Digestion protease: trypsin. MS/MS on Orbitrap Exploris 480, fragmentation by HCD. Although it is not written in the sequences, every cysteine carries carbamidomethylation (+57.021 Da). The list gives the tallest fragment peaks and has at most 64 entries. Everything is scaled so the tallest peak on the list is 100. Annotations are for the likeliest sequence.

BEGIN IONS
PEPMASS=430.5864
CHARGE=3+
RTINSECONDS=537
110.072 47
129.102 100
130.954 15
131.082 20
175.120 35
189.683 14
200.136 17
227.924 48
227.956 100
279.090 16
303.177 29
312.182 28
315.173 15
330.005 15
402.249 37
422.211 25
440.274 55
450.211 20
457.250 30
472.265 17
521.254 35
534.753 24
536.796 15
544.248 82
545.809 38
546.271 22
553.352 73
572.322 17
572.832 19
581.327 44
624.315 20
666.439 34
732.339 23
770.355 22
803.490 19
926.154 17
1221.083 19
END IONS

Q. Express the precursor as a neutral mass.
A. Result 1288.737 Da; calc: (m/z − 1.00728) × 3.

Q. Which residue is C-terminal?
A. Arginine, R.

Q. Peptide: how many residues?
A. Its length is 11 residues.

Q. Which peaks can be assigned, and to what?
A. 110.072 -> immonium H, 175.120 -> y1, 200.136 -> b2, 312.182 -> y2, 402.249 -> y6++, 440.274 -> y3, 536.796 -> y9-H2O++, 545.809 -> y9++, 553.352 -> y4, 572.322 -> y10-H2O++, 581.327 -> y10++, 624.315 -> b6, 666.439 -> y5, 803.490 -> y6

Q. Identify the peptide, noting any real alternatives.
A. KATADHLIKHR
Match confidence: 0.99

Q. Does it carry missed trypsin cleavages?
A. Yes, 2: after K1 and K9.